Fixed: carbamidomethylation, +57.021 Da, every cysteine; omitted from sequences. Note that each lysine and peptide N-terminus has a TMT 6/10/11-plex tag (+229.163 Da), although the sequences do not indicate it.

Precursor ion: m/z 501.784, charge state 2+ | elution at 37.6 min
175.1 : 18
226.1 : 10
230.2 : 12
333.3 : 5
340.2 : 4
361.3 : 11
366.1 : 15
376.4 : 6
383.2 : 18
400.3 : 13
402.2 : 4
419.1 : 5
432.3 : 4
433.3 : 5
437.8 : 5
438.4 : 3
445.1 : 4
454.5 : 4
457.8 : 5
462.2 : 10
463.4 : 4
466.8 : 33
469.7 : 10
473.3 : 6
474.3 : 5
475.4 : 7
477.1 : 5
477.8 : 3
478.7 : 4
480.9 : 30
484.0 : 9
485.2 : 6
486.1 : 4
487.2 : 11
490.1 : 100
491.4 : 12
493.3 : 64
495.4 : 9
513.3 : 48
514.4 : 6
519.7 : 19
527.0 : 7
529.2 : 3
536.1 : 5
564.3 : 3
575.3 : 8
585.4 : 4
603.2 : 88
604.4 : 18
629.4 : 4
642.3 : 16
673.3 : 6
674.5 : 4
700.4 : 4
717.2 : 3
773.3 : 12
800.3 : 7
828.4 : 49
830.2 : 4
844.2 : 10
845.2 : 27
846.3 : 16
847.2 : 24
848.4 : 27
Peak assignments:
175.1	y1 +R
513.3	y5
642.3	y6 +E
361.3	b1 +M
490.1	b2 +E
700.4	b4 +PI
828.4	b6 +GA
333.3	a1
462.2	a2
514.4	y5 isotope
Top hit: MEPIGAR [0.70]; or MEIPGAR [0.15]
Observed mass: 1001.553 Da

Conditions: The specimen is from Homo sapiens. The protease used was trypsin. Tandem mass spectra were obtained on Orbitrap Fusion by means of CID fragmentation. The fragment scans are low resolution (about ±0.5 m/z).